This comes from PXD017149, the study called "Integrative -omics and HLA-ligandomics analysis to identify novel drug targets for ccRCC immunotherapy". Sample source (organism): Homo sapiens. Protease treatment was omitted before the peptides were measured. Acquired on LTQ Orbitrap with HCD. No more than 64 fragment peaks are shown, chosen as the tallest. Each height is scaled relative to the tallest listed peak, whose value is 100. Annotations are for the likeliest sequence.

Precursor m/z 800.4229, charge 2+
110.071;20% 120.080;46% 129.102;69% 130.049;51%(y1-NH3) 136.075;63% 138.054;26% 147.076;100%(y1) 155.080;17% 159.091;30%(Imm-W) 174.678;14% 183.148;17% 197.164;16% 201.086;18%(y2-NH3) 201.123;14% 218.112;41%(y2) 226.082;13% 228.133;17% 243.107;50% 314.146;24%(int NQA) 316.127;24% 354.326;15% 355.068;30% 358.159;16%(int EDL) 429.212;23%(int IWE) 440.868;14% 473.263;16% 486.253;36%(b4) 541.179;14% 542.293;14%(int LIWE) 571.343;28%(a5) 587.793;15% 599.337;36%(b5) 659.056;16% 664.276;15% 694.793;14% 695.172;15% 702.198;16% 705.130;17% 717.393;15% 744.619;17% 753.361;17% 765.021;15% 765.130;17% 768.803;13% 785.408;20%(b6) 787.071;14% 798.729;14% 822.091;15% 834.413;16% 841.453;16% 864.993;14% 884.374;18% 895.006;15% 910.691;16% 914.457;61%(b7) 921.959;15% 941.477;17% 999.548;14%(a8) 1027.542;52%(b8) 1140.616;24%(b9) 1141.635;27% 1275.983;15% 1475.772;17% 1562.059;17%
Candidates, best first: {"KEDLIWELLNQAQ": "very strong"}
PTMs: none | Elemental formula: C72H114N18O23 | Intensity explained: 38% | Protein match: Serotransferrin (TF, P02787) | Location: 278-290 | Neutral mass: 1598.831 Da | Order not shown by the fragments: K1-L4, N10-Q11